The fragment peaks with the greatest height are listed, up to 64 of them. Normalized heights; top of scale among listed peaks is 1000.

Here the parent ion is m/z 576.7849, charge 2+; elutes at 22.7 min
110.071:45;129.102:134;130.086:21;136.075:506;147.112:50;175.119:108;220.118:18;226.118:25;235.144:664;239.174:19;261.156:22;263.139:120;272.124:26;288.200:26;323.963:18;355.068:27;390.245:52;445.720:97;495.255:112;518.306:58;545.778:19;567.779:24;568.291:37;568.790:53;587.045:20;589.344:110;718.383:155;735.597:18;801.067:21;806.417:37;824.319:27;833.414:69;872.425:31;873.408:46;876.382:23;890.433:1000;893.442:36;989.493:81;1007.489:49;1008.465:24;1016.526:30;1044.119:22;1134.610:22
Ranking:
- YVGDEAQSKR | almost certain
Modified residues: none
Share of listed intensity explained: 79%
Order taken from the database: S8-K9
Fragment ions:
110.071:45 <unassigned>;129.102:134 <unassigned>;130.086:21 <unassigned>;136.075:506 <imm. Y>;147.112:50 <unassigned>;175.119:108 <y1+>;220.118:18 <unassigned>;226.118:25 <unassigned>;235.144:664 <a2+>;239.174:19 <unassigned>;261.156:22 <unassigned>;263.139:120 <b2+>;272.124:26 <internal-VGD>;288.200:26 <unassigned>;323.963:18 <unassigned>;355.068:27 <unassigned>;390.245:52 <y3+>;445.720:97 <y8++>;495.255:112 <y9++>;518.306:58 <y4+>;545.778:19 <unassigned>;567.779:24 <parent-H2O++>;568.291:37 <unassigned>;568.790:53 <unassigned>;587.045:20 <unassigned>;589.344:110 <y5+>;718.383:155 <y6+>;735.597:18 <unassigned>;801.067:21 <unassigned>;806.417:37 <unassigned>;824.319:27 <unassigned>;833.414:69 <y7+>;872.425:31 <y8-H2O+>;873.408:46 <y8-NH3+>;876.382:23 <unassigned>;890.433:1000 <y8+>;893.442:36 <unassigned>;989.493:81 <y9+>;1007.489:49 <unassigned>;1008.465:24 <unassigned>;1016.526:30 <unassigned>;1044.119:22 <unassigned>;1134.610:22 <unassigned>

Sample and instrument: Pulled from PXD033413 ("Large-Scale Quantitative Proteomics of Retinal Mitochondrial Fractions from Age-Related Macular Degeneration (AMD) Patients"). The sample was obtained from Homo sapiens. Sample conditions: material: retinal pigment epithelium, organelle-enriched fraction; clinical group: no AMD (Minnesota Grading System stage 1). The peptides come from proteins digested with trypsin. Which instrument? Orbitrap Fusion Lumos.